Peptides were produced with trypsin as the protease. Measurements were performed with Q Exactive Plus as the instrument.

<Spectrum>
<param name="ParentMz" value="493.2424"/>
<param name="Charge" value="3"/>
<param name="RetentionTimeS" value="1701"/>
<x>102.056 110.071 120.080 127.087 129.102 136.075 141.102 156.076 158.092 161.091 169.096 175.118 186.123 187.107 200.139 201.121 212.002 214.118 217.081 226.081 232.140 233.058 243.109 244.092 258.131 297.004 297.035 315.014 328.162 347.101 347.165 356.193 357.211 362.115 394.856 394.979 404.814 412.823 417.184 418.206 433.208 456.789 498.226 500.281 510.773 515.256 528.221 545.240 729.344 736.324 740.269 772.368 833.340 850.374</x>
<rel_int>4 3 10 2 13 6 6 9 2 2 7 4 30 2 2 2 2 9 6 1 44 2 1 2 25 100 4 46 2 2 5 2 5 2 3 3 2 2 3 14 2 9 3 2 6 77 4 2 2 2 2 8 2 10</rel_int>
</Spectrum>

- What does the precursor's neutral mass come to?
  From (m/z − 1.00728) × 3 we get 1476.705 Da.

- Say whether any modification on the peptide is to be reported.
  No reportable modification.

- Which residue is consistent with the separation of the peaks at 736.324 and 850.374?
  gap=114.050; residue=asparagine (N); residue mass=114.043

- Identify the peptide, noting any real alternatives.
  VKEFCENLPADGR (confident)

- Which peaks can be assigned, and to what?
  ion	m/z
imm. E	102.056
imm. F	120.080
y1-NH3	158.092
y1	175.118
y2	232.140
int ADG	244.092
y5 2+	258.131
int CEN	347.101
y3	347.165
b3	357.211
y4	418.206
y5-NH3	498.226
y5	515.256
b6	736.324
b7-NH3	833.340
b7	850.374

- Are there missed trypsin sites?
  n = 1; after K2.

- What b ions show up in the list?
  b3, b6 and b7.

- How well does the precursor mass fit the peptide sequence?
  We calculate m/z 493.2416, so the error is +1.5 ppm.